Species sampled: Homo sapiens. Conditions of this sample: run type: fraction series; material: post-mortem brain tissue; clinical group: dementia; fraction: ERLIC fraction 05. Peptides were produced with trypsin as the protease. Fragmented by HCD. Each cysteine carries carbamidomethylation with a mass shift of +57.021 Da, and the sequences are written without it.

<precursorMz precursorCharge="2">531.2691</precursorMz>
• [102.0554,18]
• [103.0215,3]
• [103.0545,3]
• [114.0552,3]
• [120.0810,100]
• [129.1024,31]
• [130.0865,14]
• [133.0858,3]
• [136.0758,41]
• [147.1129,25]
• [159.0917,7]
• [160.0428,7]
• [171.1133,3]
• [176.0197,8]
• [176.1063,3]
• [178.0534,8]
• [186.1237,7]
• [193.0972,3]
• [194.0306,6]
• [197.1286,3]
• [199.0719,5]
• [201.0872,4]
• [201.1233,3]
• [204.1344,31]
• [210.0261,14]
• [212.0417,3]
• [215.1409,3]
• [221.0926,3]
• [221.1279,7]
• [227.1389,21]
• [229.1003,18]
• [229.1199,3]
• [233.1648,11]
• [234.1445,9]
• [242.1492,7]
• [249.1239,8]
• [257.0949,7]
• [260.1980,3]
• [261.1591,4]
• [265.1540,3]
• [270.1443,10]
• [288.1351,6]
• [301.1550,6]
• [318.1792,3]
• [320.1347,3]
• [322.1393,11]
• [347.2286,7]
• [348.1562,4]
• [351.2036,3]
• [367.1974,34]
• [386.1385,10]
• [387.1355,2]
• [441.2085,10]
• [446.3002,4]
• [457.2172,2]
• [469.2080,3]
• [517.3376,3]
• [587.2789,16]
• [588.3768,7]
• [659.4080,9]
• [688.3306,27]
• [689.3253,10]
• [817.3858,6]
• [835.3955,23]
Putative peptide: [+42.0106]-AIFTGYYGK (confidence 99%)
Modifications: acetylation on the N-terminus
Chemical formula: C52H72N10O14
Monoisotopic mass: 1060.5229 Da
Matched intensity: 63%
Cleavages seen: 7 of 8
Protein match: 2',3'-cyclic-nucleotide 3'-phosphodiesterase (CNP, P09543)
Residues: 392-400
Organism: Homo sapiens
Order taken from the database: G5-Y6
Assignments: immonium F at 120.08, immonium Y at 136.08, y3 at 367.20, y2 at 204.13, y1-H2O at 129.10, y6 at 688.33, y1 at 147.11, y7 at 835.40, b2 at 227.14, y5 at 587.28, y1-NH3 at 130.09, int. IF-CO at 233.16, int. TGY at 322.14, int. FT at 249.12, int. FT-CO at 221.13, y2-H2O at 186.12, y7-H2O at 817.39, int. IF at 261.16, int. GY at 221.09, b1 at 114.06, int. GY-CO at 193.10, int. FTGY at 469.21